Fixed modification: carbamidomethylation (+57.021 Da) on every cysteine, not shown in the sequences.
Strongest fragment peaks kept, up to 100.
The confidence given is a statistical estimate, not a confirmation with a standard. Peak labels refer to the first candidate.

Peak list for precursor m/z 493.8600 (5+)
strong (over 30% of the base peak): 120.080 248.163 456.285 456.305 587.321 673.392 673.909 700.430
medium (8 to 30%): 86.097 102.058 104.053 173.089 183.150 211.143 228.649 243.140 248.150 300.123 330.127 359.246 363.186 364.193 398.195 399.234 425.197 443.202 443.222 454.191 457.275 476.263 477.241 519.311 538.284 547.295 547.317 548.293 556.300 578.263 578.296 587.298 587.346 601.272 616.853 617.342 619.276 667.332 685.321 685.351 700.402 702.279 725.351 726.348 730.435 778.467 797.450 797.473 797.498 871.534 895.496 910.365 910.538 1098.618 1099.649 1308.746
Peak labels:
120.080 immonium F
248.163 y2+
673.392 y12++
547.317 y5+
519.311 y14+++
616.853 y11++
778.467 y14++
86.097 immonium L/I
619.276 b6-H2O+
173.089 b2+
476.263 y4+
457.275 y9++
910.365 b9+
363.186 y3+
Peptide: TATESFASDPILYRPVAVALDTK [90%]
Modified residues: none
Calculated monoisotopic mass: 2464.2850 Da
Intensity explained: 24%
Cleavages seen: 9 of 22
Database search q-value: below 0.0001
Organism: Homo sapiens
Precursor neutral mass: 2464.264 Da

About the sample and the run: The sample comes from Homo sapiens. Proteolytic enzyme: trypsin. MS instrument: TripleTOF 5600.